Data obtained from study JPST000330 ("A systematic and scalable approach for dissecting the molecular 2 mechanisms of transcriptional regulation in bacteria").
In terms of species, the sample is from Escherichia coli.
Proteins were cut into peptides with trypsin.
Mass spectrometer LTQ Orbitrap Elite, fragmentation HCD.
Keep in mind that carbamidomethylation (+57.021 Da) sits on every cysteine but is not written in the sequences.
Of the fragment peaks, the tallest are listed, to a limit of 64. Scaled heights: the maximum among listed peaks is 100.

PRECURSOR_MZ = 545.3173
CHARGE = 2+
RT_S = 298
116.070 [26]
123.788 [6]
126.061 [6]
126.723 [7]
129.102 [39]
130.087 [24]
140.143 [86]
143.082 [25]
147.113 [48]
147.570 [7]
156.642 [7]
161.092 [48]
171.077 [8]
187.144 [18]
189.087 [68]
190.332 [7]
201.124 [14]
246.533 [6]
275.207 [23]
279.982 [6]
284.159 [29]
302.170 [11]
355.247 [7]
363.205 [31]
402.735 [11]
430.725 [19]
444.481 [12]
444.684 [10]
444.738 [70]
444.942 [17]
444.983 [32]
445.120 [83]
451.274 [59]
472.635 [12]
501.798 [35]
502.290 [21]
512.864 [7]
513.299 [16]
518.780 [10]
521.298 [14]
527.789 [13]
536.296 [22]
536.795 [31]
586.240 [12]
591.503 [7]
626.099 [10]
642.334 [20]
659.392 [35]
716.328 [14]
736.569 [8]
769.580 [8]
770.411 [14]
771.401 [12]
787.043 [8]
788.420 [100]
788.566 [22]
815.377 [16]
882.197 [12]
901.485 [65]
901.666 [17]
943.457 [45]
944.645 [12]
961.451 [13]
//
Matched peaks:
y1	147.113
y2	275.207
y7²⁺	451.274
y8²⁺	501.798
b2	189.087
b3	302.170
y1-H2O	129.102
y1-NH3	130.087
b2-H2O	171.077
b3-H2O	284.159
a2	161.092
precursor-NH3²⁺	536.795
Ranking:
1. STIEERVKK (0.99)
Modified residues: none | Share of listed intensity explained: 28% | Bonds covered: 5 of 8 | From protein: Acyl carrier protein (acpP, P0A6B0) | Protein positions: 2-10 | Species: Escherichia coli | Order not fixed by the main ion series: E4-V7